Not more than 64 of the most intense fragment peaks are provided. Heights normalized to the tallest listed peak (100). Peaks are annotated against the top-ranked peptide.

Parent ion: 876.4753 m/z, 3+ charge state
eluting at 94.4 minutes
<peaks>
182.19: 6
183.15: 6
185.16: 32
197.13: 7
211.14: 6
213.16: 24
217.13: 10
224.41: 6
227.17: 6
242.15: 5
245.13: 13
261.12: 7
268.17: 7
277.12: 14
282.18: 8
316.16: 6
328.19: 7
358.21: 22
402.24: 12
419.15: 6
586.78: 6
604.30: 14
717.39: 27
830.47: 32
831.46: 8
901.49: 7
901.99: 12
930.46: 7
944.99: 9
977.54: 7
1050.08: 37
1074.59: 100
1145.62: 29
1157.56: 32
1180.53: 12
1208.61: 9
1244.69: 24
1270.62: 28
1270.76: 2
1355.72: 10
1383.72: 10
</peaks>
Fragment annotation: {"y9": 1074.59, "y19++": 1050.08, "b11": 1157.56, "a2": 185.16, "y7": 830.47, "y10": 1145.62, "b12": 1270.62, "y6": 717.39, "y11": 1244.69, "b2": 213.16, "int PFL": 358.21, "y5": 604.30, "int PF": 245.13, "y3": 402.24, "y16++ 13C": 901.99, "b13": 1383.72, "int PF-CO": 217.13, "y17++": 944.99, "b3": 328.19, "y16++": 901.49, "int VAP": 268.17, "y8": 977.54, "int PL": 211.14, "int LI": 227.17, "int SPPD[Cation:Na]": 419.15, "int PL-CO": 183.15, "int APF": 316.16}
Candidate sequences:
1. VIDSNPLSPPDLIVAPFLLSDINR + a sodium ion in place of a proton (+21.982 Da) (site open) (prob. 0.90)
Source protein: SEA domain-containing protein (PTTT1_LOCUS18493, A0A8J9SKB2)
Organism: Phaeodactylum tricornutum

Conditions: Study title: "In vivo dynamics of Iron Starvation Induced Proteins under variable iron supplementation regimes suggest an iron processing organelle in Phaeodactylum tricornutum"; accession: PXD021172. Material from Phaeodactylum tricornutum was analysed. Sample conditions: material: cells. Proteolysis was carried out with trypsin. Spectrometer: Q Exactive Plus.